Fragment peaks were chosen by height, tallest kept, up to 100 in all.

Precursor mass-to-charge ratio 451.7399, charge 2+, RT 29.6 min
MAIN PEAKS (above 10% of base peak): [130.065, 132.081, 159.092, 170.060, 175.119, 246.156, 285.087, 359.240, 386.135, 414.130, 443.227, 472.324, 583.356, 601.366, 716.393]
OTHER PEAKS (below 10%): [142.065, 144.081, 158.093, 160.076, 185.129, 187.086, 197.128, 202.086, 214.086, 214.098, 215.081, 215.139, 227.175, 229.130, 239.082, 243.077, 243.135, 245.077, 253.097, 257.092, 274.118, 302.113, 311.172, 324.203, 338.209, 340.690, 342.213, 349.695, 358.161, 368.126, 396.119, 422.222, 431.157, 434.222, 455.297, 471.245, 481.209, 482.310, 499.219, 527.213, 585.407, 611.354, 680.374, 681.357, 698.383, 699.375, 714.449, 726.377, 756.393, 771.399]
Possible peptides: {"WDELLAR": "99%"}
Modified residues: none
Precursor error: -0.6 ppm
Matched intensity: 65%
Protein match: Pyruvate dehydrogenase E1 component (aceE, A0A0D8FY29)
Position in protein: 352-358
Organism: Ferrimicrobium acidiphilum
Peak labels: 175.119: y1 +R, 246.156: y2 +A, 359.240: y3 +L, 472.324: y4 +L, 601.366: y5 +E, 716.393: y6 +D, 302.113: b2 +WD, 431.157: b3 +E, 158.093: y1-NH3, 229.130: y2-NH3, 342.213: y3-NH3, 455.297: y4-NH3, 583.356: y5-H2O, 698.383: y6-H2O, 349.695: y6-H2O²⁺, 274.118: a2, 443.227: prec-NH3²⁺, 185.129: int. LA, 215.139: int. EL-CO, 227.175: int. LL, 243.135: int. EL, 245.077: int. DE, 358.161: int. DEL, 471.245: int. DELL, 159.092: immonium W

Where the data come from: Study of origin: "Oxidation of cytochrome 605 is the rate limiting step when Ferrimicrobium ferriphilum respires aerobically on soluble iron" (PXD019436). Sample origin: Ferrimicrobium acidiphilum DSM 19497. Recorded for this sample: strain: DSM 19497; material: cells. Proteins were proteolysed with trypsin. Mass spectrometer Orbitrap Fusion, fragmentation HCD.